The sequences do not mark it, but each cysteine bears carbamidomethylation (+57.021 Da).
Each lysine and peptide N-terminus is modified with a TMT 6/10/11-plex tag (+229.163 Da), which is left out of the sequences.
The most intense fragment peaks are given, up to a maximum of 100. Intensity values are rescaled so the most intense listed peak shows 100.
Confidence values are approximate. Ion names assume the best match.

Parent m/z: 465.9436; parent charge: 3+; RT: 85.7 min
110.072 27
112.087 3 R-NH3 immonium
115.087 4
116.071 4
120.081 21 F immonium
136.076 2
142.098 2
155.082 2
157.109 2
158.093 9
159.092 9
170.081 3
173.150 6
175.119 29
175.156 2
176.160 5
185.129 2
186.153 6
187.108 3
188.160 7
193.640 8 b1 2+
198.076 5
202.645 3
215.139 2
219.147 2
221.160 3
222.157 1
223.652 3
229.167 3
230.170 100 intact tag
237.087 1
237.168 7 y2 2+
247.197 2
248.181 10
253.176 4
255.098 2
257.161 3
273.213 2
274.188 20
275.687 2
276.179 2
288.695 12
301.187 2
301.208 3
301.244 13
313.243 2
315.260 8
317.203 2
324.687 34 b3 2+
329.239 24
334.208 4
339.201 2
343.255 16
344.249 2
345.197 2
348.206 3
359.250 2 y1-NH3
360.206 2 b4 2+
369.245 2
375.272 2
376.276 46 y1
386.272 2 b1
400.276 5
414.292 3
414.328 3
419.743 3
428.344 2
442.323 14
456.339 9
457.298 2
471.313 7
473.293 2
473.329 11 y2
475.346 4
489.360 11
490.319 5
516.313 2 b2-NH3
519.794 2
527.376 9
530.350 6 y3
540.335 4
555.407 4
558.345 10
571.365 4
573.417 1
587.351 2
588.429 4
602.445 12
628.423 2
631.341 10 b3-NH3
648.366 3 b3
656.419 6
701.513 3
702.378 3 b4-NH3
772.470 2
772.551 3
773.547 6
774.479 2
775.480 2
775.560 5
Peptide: RFDAFGPK (prob. 0.99)
Chemical formula: C60[13C]8H104N14[15N]2O15 | Theoretical neutral mass: 1394.8076 Da | Error: +1.0 ppm | Share of listed intensity explained: 37% | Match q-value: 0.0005 | Measured neutral mass: 1394.809 Da

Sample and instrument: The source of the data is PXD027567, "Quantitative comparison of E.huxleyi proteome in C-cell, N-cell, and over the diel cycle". The sample comes from Emiliania huxleyi. Digestion was done with trypsin. The mass spectrometer used was Q Exactive HF, with HCD as the fragmentation method.